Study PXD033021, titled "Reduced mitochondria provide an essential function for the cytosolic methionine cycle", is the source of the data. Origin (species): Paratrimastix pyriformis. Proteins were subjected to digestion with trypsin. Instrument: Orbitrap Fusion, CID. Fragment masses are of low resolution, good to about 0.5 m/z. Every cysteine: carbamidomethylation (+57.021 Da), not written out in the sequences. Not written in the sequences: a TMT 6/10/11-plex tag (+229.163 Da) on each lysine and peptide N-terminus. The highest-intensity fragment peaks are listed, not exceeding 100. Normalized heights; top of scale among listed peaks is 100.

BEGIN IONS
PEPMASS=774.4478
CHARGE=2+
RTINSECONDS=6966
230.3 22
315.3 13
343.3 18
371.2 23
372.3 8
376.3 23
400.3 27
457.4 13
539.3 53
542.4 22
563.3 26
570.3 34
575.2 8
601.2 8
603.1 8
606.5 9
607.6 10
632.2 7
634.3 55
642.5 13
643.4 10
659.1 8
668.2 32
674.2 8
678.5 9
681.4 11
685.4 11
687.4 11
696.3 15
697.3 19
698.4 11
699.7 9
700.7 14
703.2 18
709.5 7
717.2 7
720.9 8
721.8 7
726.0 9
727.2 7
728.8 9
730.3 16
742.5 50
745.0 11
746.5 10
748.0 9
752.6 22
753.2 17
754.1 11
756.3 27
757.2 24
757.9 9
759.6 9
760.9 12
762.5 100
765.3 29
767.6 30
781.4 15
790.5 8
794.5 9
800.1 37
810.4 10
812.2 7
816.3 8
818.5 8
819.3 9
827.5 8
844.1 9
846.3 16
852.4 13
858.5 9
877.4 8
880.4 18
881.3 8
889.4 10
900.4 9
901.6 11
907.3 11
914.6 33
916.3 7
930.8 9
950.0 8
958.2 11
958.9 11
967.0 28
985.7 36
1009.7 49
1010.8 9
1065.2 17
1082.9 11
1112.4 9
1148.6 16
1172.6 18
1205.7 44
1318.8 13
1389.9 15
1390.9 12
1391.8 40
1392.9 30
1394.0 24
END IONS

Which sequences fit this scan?
LGYAFVEYK (prob. 99%)

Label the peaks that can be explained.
[(376.3, "y1"), (539.3, "y2"), (668.2, "y3"), (767.6, "y4"), (914.6, "y5"), (985.7, "y6"), (1148.6, "y7"), (575.2, "y7 2+"), (1205.7, "y8"), (343.3, "b1"), (400.3, "b2"), (563.3, "b3"), (634.3, "b4"), (781.4, "b5"), (880.4, "b6"), (1009.7, "b7"), (1172.6, "b8"), (315.3, "a1"), (881.3, "b6 iso1"), (1010.8, "b7 iso1")]

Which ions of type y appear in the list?
y1, y2, y3, y4, y5, y6, y7 and y8.

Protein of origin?
Serine/arginine-rich splicing factor RS2Z32 (PAPYR_9212, A0ABQ8U912), residues 36 to 44.

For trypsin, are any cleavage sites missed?
Zero missed sites.

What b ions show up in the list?
b1, b2, b3, b4, b5, b6, b7 and b8.